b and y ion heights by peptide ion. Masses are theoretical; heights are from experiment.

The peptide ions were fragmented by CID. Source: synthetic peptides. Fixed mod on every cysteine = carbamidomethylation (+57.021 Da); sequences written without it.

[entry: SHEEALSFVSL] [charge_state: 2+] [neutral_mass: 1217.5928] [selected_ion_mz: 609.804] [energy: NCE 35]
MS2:
219.134=380 <y2>
318.202=100 <y3>
334.156=50 <b6²⁺>
451.206=110 <b8²⁺>
465.271=120 <y4>
483.183=20 <b4>
500.740=600 <b9²⁺>
544.256=700 <b10²⁺>
552.303=280 <y5>
554.221=60 <b5>
665.387=40 <y6>
667.305=360 <b6>
736.424=50 <y7>
754.337=170 <b7>
901.405=290 <b8>
1000.473=1000 <b9>
1087.505=50 <b10>

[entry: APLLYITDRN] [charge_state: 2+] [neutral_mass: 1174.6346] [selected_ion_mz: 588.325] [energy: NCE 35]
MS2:
282.181=140 <b3>
289.162=50 <y2>
391.196=30 <y6²⁺>
395.265=260 <b4>
404.189=130 <y3>
447.738=20 <y7²⁺>
504.280=40 <y8²⁺>
505.237=430 <y4>
522.298=320 <b9²⁺>
552.806=300 <y9²⁺>
558.329=320 <b5>
618.321=490 <y5>
671.413=220 <b6>
772.460=60 <b7>
781.384=1000 <y6>
887.487=40 <b8>
894.468=280 <y7>
1007.552=120 <y8>
1043.588=90 <b9>

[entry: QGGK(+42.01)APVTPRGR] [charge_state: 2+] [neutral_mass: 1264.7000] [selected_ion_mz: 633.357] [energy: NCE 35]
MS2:
186.087=10 <b2>
232.140=240 <y2>
243.109=180 <b3>
291.156=40 <b6²⁺>
343.209=60 <y6²⁺>
388.242=160 <y3>
391.214=170 <b8²⁺>
413.214=110 <b4>
427.254=150 <y8²⁺>
439.740=130 <b9²⁺>
484.251=140 <b5>
485.294=470 <y4>
512.307=80 <y9²⁺>
517.791=130 <b10²⁺>
540.817=670 <y10²⁺>
546.301=430 <b11²⁺>
569.328=1000 <y11²⁺>
581.304=190 <b6>
586.342=290 <y5>
680.373=60 <b7>
685.410=60 <y6>
781.420=120 <b8>
782.463=690 <y7>
853.500=140 <y8>
878.473=80 <b9>
1023.606=250 <y9>
1034.574=70 <b10>
1080.627=50 <y10>
1091.596=260 <b11>
1137.649=130 <y11>

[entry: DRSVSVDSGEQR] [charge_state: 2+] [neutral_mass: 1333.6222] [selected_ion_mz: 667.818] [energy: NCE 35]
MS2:
272.135=30 <b2>
303.178=180 <y2>
359.167=20 <b3>
423.701=20 <b8²⁺>
432.220=20 <y3>
452.212=80 <b9²⁺>
458.236=20 <b4>
488.738=20 <y9²⁺>
489.242=20 <y4>
516.733=20 <b10²⁺>
532.254=20 <y10²⁺>
545.268=60 <b5>
576.274=610 <y5>
580.763=30 <b11²⁺>
610.305=1000 <y11²⁺>
644.336=140 <b6>
691.301=60 <y6>
759.363=500 <b7>
790.369=30 <y7>
846.395=30 <b8>
877.401=70 <y8>
903.417=60 <b9>
976.469=30 <y9>
1032.459=180 <b10>
1063.501=70 <y10>
1160.518=30 <b11>

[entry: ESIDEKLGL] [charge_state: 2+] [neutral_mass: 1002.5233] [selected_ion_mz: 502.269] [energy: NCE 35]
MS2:
189.123=200 <y2>
217.082=60 <b2>
302.207=110 <y3>
330.166=20 <b3>
337.690=10 <y6²⁺>
394.232=260 <y7²⁺>
430.302=1000 <y4>
436.722=50 <b8²⁺>
437.748=40 <y8²⁺>
445.193=50 <b4>
559.345=340 <y5>
574.235=20 <b5>
674.372=720 <y6>
787.456=110 <y7>
815.415=30 <b7>
872.436=20 <b8>
874.488=20 <y8>

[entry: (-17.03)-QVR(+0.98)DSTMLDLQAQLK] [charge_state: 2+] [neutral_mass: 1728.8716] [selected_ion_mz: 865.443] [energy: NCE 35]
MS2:
260.197=60 <y2>
368.193=60 <b3>
388.255=150 <y3>
459.293=560 <y4>
464.777=10 <y8²⁺>
483.220=220 <b4>
570.252=180 <b5>
572.271=10 <b10²⁺>
587.351=420 <y5>
624.337=20 <y11²⁺>
636.300=110 <b11²⁺>
671.299=100 <b6>
671.819=40 <b12²⁺>
700.435=270 <y6>
735.848=20 <b13²⁺>
760.393=200 <y13²⁺>
792.390=30 <b14²⁺>
802.340=220 <b7>
815.462=1000 <y7>
915.424=410 <b8>
928.546=620 <y8>
1030.451=260 <b9>
1059.587=420 <y9>
1143.535=420 <b10>
1160.634=180 <y10>
1247.666=110 <y11>
1271.594=140 <b11>
1342.631=190 <b12>
1362.693=110 <y12>
1470.689=160 <b13>
1583.773=190 <b14>

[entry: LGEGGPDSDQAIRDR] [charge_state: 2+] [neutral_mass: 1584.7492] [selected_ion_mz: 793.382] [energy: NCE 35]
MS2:
290.146=40 <y2>
300.155=20 <b3>
357.177=30 <b4>
414.198=40 <b5>
437.230=10 <y7²⁺>
480.746=530 <y8²⁺>
511.251=50 <b6>
586.786=60 <y10²⁺>
615.297=90 <y11²⁺>
626.278=400 <b7>
630.368=30 <y5>
643.808=1000 <y12²⁺>
706.326=20 <b14²⁺>
708.329=130 <y13²⁺>
713.310=30 <b8>
736.840=100 <y14²⁺>
758.427=630 <y6>
828.337=540 <b9>
873.454=10 <y7>
956.396=20 <b10>
960.486=510 <y8>
1027.433=10 <b11>
1140.517=30 <b12>
1296.618=60 <b13>
1411.645=470 <b14>

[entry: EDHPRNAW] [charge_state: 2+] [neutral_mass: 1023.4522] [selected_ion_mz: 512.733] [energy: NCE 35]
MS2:
382.136=312 <b3>
390.699=938 <y6²⁺>
410.688=250 <b7²⁺>
448.212=125 <y7²⁺>
643.331=1000 <y5>